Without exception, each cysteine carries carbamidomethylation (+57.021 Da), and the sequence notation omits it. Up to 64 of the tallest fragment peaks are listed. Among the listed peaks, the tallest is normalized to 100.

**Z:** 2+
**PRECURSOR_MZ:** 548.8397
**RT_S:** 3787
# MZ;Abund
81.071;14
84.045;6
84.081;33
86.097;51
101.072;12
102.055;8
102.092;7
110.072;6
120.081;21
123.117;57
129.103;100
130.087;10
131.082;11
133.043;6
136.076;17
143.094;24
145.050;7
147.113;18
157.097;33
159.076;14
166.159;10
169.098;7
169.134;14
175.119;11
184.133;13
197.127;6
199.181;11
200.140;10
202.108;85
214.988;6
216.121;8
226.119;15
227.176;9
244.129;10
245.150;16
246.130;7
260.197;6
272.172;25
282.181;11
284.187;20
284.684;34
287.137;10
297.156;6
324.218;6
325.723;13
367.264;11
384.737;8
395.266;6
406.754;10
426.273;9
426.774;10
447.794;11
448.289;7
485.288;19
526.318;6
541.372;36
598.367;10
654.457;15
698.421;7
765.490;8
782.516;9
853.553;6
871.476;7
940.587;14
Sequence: GVSAQLPALLK
Confidence: 0.99
Not ruled out: none close
Mods: none; Elemental formula: C50H89N13O14; Calculated monoisotopic mass: 1095.6652 Da; Bond coverage: 7 of 10; Source protein: ZNF598/HEL2 PAH domain-containing protein (Esi_0638_0005, D7G5E7); Location: 974-984; Precursor neutral mass: 1095.665 Da
Explained peaks: 84.045: imm(Q-NH3), 84.081: imm(K-NH3), 86.097: imm(L/I), 101.072: imm(Q), 129.103: a2, 130.087: y1-NH3, 147.113: y1, 157.097: b2, 226.119: b3-H2O, 244.129: b3, 260.197: y2, 282.181: internal LPA, 287.137: internal SAQ, 297.156: b4-H2O, 395.266: internal LPAL, 541.372: y5, 654.457: y6, 765.490: y7-NH3, 782.516: y7, 853.553: y8, 940.587: y9

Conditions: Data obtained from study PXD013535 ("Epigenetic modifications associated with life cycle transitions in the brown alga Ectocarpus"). Species of origin: Ectocarpus siliculosus. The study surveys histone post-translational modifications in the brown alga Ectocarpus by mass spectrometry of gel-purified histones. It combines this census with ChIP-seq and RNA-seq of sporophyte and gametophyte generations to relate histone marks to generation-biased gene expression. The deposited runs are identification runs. Proteins were subjected to digestion with trypsin. MS2 spectra: HCD, acquired on Q Exactive HF-X.